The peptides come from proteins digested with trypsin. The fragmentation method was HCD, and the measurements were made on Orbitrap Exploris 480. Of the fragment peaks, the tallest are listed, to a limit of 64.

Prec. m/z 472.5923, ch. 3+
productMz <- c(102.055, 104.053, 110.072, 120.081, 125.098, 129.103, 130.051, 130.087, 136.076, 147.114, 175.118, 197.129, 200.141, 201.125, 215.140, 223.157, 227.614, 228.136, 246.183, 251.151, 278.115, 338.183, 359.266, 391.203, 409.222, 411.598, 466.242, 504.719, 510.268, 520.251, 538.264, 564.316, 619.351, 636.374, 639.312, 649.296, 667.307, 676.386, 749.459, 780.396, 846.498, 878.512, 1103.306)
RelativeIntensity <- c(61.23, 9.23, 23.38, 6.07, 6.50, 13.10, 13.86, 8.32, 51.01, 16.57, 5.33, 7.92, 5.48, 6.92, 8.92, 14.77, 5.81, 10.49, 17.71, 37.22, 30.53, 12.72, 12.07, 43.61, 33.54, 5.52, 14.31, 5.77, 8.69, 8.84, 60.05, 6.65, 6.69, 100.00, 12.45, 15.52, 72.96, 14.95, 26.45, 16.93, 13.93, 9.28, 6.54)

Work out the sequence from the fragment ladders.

The precursor ion (m/z 472.5923, charge 3+) has a neutral mass of 1414.755 Da.

The y-ion series, read from the C-terminus, with a start of 19.018 (water plus a proton):
y1 147.114: +128.096 = K
y2 246.183: +99.069 = V
y3 359.266: +113.083 = L/I
y5 636.374: +277.108 = a gap (could be N + Y, in either order)
y6 749.459: +113.085 = L/I
y7 878.512: +129.053 = E
Step from the last y ion to MH+: 537.25 = a gap, left open

b ions in order from the N-terminus, measured from a proton (1.007):
b2 251.151: +250.144 = a gap (could be H + L/I, in either order)
b3 338.183: +87.032 = S
b4 409.222: +71.039 = A
b5 538.264: +129.042 = E
b6 667.307: +129.043 = E
b7 780.396: +113.089 = L/I

These steps get as far as [250.144]SAEEL[277.108]LVK, leaving the gaps open. L is written for L/I.

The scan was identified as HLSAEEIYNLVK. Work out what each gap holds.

250.144: HL, 250.143 by calculation
277.108: YN, 277.106 by calculation
Whole peptide: calculated 1414.746 Da, measured 1414.755.

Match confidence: 99%
Marked peaks: 102.06 (imm E); 110.07 (imm H); 129.10 (y1-H2O); 130.09 (y1-NH3); 136.08 (imm Y); 147.11 (y1); 200.14 (int. NL-CO); 201.13 (int. LS); 223.16 (a2); 228.14 (int. NL); 246.18 (y2); 251.15 (b2); 278.12 (int. YN); 338.18 (b3); 359.27 (y3); 409.22 (b4); 510.27 (a5); 520.25 (b5-H2O); 538.26 (b5); 619.35 (y5-NH3); 636.37 (y5); 639.31 (a6); 649.30 (b6-H2O); 667.31 (b6); 749.46 (y6); 780.40 (b7); 878.51 (y7)